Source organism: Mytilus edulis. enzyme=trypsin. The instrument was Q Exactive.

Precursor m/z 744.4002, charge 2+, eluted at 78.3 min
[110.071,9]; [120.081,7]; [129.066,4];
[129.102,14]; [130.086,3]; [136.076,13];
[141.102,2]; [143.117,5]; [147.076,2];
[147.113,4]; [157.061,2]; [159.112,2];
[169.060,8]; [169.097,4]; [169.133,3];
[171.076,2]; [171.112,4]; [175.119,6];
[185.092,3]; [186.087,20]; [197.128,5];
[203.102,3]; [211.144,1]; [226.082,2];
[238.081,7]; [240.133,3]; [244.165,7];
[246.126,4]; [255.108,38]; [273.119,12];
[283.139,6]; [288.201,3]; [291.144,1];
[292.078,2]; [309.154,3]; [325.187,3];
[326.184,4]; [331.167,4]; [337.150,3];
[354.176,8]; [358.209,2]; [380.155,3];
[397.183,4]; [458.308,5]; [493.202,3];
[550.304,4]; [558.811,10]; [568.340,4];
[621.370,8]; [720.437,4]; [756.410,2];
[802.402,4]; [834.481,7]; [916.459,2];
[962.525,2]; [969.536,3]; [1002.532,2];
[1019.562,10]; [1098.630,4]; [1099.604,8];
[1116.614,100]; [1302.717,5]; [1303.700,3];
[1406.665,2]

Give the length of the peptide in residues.
It contains 14 residues.

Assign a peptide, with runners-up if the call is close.
GQSVPGQNVYGILR
Estimated probability: 99%

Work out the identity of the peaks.
136.076: Imm-Y, 143.117: internal GI-28, 169.060: b2-17, 169.133: internal VP-28, 171.112: internal GI, 175.119: y1, 186.087: b2, 197.128: internal VP, 255.108: b3-18, 273.119: b3, 283.139: internal PGQ, 288.201: y2, 354.176: b4-18, 397.183: internal PGQN, 458.308: y4, 558.811: y10(2+), 621.370: y5, 720.437: y6, 834.481: y7, 1002.532: y9-17, 1019.562: y9, 1116.614: y10, 1302.717: y12

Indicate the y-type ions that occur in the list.
y1, y2, y4, y5, y6, y7, y9, y10 and y12.

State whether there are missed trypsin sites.
Count: 0.

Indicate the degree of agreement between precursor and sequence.
Computed m/z 744.4019, giving -2.3 ppm error.

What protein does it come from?
GAA1 (MEDL_49204, A0A8S3U3S2), residues 150 to 163; it is shared, with other genes numbering 1.